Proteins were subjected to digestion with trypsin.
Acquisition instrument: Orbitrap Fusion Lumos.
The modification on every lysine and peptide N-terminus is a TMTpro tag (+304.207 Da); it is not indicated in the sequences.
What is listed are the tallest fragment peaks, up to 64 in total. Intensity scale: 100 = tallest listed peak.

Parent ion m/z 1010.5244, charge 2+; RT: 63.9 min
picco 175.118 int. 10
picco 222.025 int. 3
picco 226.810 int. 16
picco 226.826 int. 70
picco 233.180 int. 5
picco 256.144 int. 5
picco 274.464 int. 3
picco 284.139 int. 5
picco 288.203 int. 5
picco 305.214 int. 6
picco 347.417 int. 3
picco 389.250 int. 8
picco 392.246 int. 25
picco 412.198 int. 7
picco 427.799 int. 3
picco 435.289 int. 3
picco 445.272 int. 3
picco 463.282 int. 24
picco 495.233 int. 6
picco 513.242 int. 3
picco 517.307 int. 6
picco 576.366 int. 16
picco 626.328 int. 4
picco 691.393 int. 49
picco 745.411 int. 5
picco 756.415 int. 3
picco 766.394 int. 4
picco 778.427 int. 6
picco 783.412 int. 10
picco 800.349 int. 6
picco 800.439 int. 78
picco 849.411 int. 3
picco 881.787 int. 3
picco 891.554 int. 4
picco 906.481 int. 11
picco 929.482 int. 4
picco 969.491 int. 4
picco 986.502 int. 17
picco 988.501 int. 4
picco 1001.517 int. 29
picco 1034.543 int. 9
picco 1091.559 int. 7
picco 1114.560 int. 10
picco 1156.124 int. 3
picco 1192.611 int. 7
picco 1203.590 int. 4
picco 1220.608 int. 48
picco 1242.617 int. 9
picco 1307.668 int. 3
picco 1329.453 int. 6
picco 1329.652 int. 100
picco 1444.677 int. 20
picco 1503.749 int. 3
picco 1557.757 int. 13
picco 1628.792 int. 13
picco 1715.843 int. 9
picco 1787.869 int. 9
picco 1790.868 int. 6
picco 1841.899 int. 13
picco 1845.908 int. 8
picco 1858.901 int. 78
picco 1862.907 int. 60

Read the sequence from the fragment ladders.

The precursor sits at m/z 1010.5244 with charge 2+, so the neutral mass is 2019.034 Da.

y ions in order from the C-terminus, measured from water plus a proton (19.018):
y1 175.118: +156.100 = R
y2 288.203: +113.085 = L/I
y3 389.250: +101.047 = T
y4 517.307: +128.057 = Q
y6 800.439: +283.132 = a mass that would fit P + W
y7 929.482: +129.043 = E
y8 986.502: +57.020 = G
y9 1114.560: +128.058 = Q
y10 1242.617: +128.057 = Q
y11 1329.652: +87.035 = S
y12 1444.677: +115.025 = D
y13 1557.757: +113.080 = L/I
y14 1628.792: +71.035 = A
What is left from the last y ion to MH+: 391.25 = S with the terminal +304.21

b ladder, read from the N-terminal end, beginning with a proton (1.007):
b1 392.246: +391.239 = S with the terminal +304.21
b2 463.282: +71.036 = A
b3 576.366: +113.084 = L/I
b4 691.393: +115.027 = D
b5 778.427: +87.034 = S
b6 906.481: +128.054 = Q
b7 1034.543: +128.062 = Q
b8 1091.559: +57.016 = G
b9 1220.608: +129.049 = E
b11 1503.749: +283.141 = a mass that would fit P + W

That gives SALDSQQGE{283.141}QTLR; these steps do not settle the rest. Any L could be I.

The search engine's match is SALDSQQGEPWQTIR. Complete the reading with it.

The gap of 283.141 is PW, calculated 283.132.
Whole peptide: calculated 2019.035 Da, measured 2019.034.

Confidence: firm, 99%
Fragment matches:
* 175.118 = y1
* 288.203 = y2
* 389.250 = y3
* 517.307 = y4
* 800.439 = y6
* 929.482 = y7
* 986.502 = y8
* 1114.560 = y9
* 1242.617 = y10
* 1329.652 = y11
* 1444.677 = y12
* 1557.757 = y13
* 1628.792 = y14
* 392.246 = b1
* 463.282 = b2
* 576.366 = b3
* 691.393 = b4
* 778.427 = b5
* 906.481 = b6
* 1034.543 = b7
* 1091.559 = b8
* 1220.608 = b9
* 1503.749 = b11
* 1845.908 = b14
* 783.412 = y6-NH3
* 445.272 = b2-H2O
* 435.289 = a2
* 1192.611 = a9
* 1001.517 = prec-H2O++
* 256.144 = int. PW-CO
* 284.139 = int. PW
* 412.198 = int. PWQ
* 513.242 = int. PWQT
* 626.328 = int. PWQTI
* 305.214 = whole tag